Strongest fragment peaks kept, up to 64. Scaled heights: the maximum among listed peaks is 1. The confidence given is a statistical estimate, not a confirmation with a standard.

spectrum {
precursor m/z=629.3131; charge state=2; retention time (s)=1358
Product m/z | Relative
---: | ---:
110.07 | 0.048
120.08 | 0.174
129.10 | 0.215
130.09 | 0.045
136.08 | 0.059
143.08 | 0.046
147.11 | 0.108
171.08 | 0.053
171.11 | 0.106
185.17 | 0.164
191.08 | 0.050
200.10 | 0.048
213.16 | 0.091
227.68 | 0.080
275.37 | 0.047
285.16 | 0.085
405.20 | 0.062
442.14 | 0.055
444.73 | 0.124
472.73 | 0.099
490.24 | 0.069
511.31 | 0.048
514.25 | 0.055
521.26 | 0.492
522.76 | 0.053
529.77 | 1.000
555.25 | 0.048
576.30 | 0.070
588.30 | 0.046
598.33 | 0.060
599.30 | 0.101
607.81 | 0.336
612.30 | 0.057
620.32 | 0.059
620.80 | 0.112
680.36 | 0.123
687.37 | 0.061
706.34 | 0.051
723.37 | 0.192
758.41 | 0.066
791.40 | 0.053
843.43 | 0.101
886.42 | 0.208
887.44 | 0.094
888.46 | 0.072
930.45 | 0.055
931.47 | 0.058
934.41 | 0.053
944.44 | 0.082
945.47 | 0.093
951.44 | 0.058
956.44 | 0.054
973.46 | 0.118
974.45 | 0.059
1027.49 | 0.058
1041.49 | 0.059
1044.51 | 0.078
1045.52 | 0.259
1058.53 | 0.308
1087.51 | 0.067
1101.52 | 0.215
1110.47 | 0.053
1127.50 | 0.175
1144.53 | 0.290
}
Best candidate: IGNSYFK(carb)EEK
Estimated probability: 0.90
Mods: carbamylation on K7; Calculated monoisotopic mass: 1256.6037 Da; Backbone bonds with an ion: 7 of 9; From protein: Stress-induced-phosphoprotein 1 (STIP1, P31948); Protein's organism: Homo sapiens; Measured neutral mass: 1256.612 Da; Order not shown by the fragments: S4-Y5
Peak labels: 120.08 = immonium F; 129.10 = y1-H2O; 130.09 = y1-NH3; 136.08 = immonium Y; 147.11 = y1; 171.11 = b2; 285.16 = b3; 405.20 = y3; 576.30 = y4; 620.80 = parent-NH3^2; 706.34 = y5-NH3; 723.37 = y5; 956.44 = y7-NH3; 973.46 = y7; 1087.51 = y8; 1127.50 = y9-NH3; 1144.53 = y9

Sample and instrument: Sample source (organism): Homo sapiens. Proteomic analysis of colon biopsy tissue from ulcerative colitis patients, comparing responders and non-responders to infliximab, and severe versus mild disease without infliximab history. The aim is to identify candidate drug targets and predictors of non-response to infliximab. Conditions of this sample: material: colon biopsy tissue; clinical group: severe ulcerative colitis; treatment: none (no infliximab history). Proteins were cut into peptides with trypsin. Acquired on Orbitrap Exploris 480 with HCD.